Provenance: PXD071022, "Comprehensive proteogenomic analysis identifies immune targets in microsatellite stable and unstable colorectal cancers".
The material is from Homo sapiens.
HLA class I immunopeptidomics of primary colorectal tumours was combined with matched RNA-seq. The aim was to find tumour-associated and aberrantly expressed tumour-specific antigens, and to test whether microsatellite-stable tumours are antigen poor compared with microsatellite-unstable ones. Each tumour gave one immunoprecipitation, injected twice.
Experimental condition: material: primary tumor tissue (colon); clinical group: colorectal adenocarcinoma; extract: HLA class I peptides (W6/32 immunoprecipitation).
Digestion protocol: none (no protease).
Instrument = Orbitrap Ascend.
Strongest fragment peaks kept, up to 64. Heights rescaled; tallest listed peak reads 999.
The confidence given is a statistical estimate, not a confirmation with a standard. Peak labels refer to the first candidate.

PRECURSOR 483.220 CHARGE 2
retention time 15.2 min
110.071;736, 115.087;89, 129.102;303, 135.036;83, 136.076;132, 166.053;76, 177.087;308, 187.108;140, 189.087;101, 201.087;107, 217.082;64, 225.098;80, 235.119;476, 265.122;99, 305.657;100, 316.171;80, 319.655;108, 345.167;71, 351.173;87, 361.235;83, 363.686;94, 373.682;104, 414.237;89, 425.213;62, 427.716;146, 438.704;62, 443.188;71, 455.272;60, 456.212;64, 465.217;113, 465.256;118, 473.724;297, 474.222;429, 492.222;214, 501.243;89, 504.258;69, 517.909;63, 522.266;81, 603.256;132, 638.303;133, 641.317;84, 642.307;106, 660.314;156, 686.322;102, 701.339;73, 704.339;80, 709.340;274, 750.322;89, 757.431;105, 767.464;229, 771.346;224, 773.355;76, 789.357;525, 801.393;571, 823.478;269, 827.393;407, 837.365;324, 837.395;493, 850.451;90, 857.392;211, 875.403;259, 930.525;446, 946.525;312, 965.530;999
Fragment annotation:
  177.087 y2 +SA
  474.222 y5 +PAE
  603.256 y6 +E
  235.119 b2 +HP
  492.222 b4 +QE
  660.314 b6 +PA
  789.357 b7 +E
  438.704 b8^2+ +S
  456.212 y5-H2O
  345.167 b3-H2O
  642.307 b6-H2O
  771.346 b7-H2O
  110.071 H immonium
Candidates, best first: {"HPQEPAESA": 0.99}
Modifications: none
Elemental formula: C40H60N12O16
Bonds covered: 6 of 8
Organism: Homo sapiens
Measured neutral mass: 964.425 Da